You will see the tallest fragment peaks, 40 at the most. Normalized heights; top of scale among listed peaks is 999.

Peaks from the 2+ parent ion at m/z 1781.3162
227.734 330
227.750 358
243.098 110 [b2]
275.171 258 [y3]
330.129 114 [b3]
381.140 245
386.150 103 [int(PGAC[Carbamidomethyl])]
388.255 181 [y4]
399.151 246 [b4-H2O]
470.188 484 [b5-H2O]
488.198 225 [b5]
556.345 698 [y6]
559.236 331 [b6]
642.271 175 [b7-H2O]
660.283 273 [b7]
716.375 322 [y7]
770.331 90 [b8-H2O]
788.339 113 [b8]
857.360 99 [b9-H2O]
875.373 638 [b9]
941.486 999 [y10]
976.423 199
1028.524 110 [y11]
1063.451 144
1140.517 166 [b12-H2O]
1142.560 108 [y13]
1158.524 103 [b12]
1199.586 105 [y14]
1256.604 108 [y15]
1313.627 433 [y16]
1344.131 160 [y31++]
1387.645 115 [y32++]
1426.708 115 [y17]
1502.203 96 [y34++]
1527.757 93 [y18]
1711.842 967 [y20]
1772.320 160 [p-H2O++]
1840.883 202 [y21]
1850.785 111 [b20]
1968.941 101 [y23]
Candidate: [Acetyl]-AESSAATQSPSVSSSSSGAEPSTLGGGGGSPGAC[Carbamidomethyl]PALGAK
Estimated confidence: 0.99
Mods: acetylation on the N-terminus and carbamidomethylation on C34
Molecular formula: C143H233N43O61S
Error: +0.2 ppm
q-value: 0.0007
Residues the ladder does not order: A1-E2, S4-A5, P10-V12, G18-A19, P21-S22, P31-A33, P35-A36, G38-K40

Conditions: Digestion was done with trypsin. How were the ions fragmented? By HCD.